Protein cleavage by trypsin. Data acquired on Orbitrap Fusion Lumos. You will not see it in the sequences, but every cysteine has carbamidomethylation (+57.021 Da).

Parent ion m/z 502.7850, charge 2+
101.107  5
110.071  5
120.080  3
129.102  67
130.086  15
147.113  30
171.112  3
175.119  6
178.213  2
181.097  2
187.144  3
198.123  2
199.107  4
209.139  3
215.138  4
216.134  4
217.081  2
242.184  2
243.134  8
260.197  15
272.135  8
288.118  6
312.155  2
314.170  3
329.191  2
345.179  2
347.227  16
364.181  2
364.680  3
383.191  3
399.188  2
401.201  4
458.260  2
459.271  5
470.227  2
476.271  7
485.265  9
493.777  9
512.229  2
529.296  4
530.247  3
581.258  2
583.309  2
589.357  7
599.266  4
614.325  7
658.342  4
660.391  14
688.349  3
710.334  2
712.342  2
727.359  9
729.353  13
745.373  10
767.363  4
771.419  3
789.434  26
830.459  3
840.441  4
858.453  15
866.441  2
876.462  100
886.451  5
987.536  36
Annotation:
m/z 101.107: a1
m/z 129.102: y1-H2O
m/z 130.086: y1-NH3
m/z 147.113: y1
m/z 198.123: b2-H2O
m/z 199.107: b2-NH3
m/z 215.138: internal-LE-CO
m/z 216.134: b2
m/z 217.081: internal-SE
m/z 242.184: y2-H2O
m/z 243.134: internal-LE
m/z 260.197: y2
m/z 288.118: internal-SEA
m/z 314.170: internal-EAL
m/z 345.179: b3
m/z 347.227: y3
m/z 364.181: b7-H2O(2+)
m/z 364.680: b7-NH3(2+)
m/z 399.188: b4-NH3
m/z 401.201: internal-SEAL
m/z 458.260: y4-H2O
m/z 476.271: y4
m/z 493.777: prec-H2O(2+)
m/z 529.296: b5
m/z 589.357: y5
m/z 658.342: b6
m/z 660.391: y6
m/z 727.359: b7-H2O
m/z 745.373: b7
m/z 771.419: y7-H2O
m/z 789.434: y7
m/z 830.459: a8
m/z 840.441: b8-H2O
m/z 858.453: b8
m/z 876.462: y8
First choice: KSEALESIK (99%)
Calculated monoisotopic mass: 1003.5550 Da | Precursor error: +0.5 ppm | Backbone bonds with an ion: 8 of 8 | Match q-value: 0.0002 | Measured neutral mass: 1003.555 Da